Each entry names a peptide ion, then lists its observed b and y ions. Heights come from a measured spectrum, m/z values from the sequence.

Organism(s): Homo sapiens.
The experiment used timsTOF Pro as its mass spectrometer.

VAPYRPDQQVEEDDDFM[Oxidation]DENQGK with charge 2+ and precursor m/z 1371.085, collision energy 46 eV
575.278|100.0 = y5; 690.305|58.3 = y6; 799.410|81.7 = b7; 1099.436|83.3 = y9; 1329.490|81.7 = y11; 1412.680|80.0 = b12

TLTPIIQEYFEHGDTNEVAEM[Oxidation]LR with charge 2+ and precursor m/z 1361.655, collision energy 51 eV
288.203|64.8 = y2; 526.324|29.7 = b5; 635.318|35.1 = y5; 639.408|83.8 = b6; 734.387|13.5 = y6; 863.429|33.8 = y7
896.509|100.0 = b8; 977.472|28.4 = y8; 1059.572|51.4 = b9; 1078.520|55.4 = y9; 1250.568|47.3 = y11; 1335.683|81.1 = b11
1387.627|32.4 = y12

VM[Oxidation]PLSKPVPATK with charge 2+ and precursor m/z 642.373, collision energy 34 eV
247.111|73.7 = b2; 248.160|62.1 = y2; 319.198|41.1 = y3; 344.164|55.8 = b3; 416.250|77.9 = y4; 457.248|40.0 = b4
515.319|11.6 = y5; 612.372|100.0 = y6; 740.466|57.9 = y7; 827.499|46.3 = y8; 868.496|10.5 = b8; 940.583|56.8 = y9
1037.635|81.1 = y10

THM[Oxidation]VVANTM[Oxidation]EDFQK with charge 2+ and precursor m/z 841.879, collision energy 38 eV
239.114|25.4 = b2; 386.149|97.4 = b3; 422.240|27.0 = y3; 485.218|100.0 = b4; 537.267|25.4 = y4; 584.286|29.5 = b5
655.323|16.1 = b6; 666.309|20.2 = y5; 769.366|22.3 = b7; 813.345|5.7 = y6; 914.392|25.9 = y7; 1028.435|18.1 = y8
1099.472|27.5 = y9; 1198.541|19.2 = y10; 1297.609|15.5 = y11; 1444.645|25.4 = y12; 1536.646|5.2 = b13

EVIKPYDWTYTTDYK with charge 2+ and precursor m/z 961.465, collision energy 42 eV
229.118|63.7 = b2; 310.176|87.7 = y2; 342.202|48.6 = b3; 425.203|32.9 = y3; 470.297|40.4 = b4; 526.251|41.8 = y4
567.350|47.3 = b5; 627.298|100.0 = y5; 730.413|35.6 = b6; 790.362|21.9 = y6; 845.440|25.3 = b7; 891.409|27.4 = y7
1077.489|19.9 = y8; 1132.567|26.0 = b9; 1295.631|7.5 = b10; 1355.579|37.0 = y10; 1452.632|29.4 = y11; 1612.753|24.7 = b13
1693.811|7.5 = y13

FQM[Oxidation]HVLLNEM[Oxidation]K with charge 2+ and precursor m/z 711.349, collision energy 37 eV
276.134|61.4 = b2; 294.148|53.6 = y2; 423.170|60.6 = b3; 537.234|100.0 = y4; 560.229|64.6 = b4; 650.318|34.6 = y5
659.297|66.2 = b5; 763.402|36.2 = y6; 772.381|18.9 = b6; 862.470|49.6 = y7; 885.465|7.9 = b7; 999.508|17.3 = b8
999.529|26.8 = y8; 1128.551|17.3 = b9; 1275.586|33.9 = b10

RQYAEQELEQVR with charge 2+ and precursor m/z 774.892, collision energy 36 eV
402.246|27.6 = y3; 448.230|71.2 = b3; 531.289|32.2 = y4; 644.373|12.6 = y5; 648.310|100.0 = b5; 776.369|56.3 = b6
901.474|37.9 = y7; 905.411|82.8 = b7; 1018.495|54.0 = b8; 1101.553|24.1 = y9; 1147.538|65.5 = b9; 1264.617|24.1 = y10
1374.665|29.9 = b11